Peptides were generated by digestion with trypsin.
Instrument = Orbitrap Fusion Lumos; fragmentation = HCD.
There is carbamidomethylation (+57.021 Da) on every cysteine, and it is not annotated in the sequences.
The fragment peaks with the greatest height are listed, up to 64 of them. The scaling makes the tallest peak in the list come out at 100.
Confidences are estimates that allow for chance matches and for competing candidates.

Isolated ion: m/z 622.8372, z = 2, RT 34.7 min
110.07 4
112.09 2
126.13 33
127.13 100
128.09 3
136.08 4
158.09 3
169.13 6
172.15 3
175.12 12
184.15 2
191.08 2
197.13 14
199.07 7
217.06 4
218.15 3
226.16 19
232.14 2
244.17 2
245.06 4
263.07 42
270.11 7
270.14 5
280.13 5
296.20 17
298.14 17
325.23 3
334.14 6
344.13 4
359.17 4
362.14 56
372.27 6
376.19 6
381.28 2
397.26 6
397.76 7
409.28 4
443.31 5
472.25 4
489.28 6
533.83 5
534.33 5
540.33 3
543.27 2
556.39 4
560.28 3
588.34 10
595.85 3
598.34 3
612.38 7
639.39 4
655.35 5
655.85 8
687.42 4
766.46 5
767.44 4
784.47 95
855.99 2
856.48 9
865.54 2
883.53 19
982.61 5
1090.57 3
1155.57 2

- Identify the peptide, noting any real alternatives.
  M(+15.99)DVVPVVLGSGR - firm, 99%

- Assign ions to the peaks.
  175.12,y1
232.14,y2
376.19,y4
489.28,y5
588.34,y6
687.42,y7
784.47,y8
883.53,y9
982.61,y10
263.07,b2
362.14,b3
158.09,y1-NH3
359.17,y4-NH3
472.25,y5-NH3
766.46,y8-H2O
767.44,y8-NH3
199.07,b2-CH4SO
245.06,b2-H2O
298.14,b3-CH4SO
344.13,b3-H2O
334.14,a3
169.13,int(VP-CO)
197.13,int(VP)
296.20,int(VVP)
409.28,int(PVVL)
112.09,immonium R-NH3

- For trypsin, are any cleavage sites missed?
  Zero missed sites.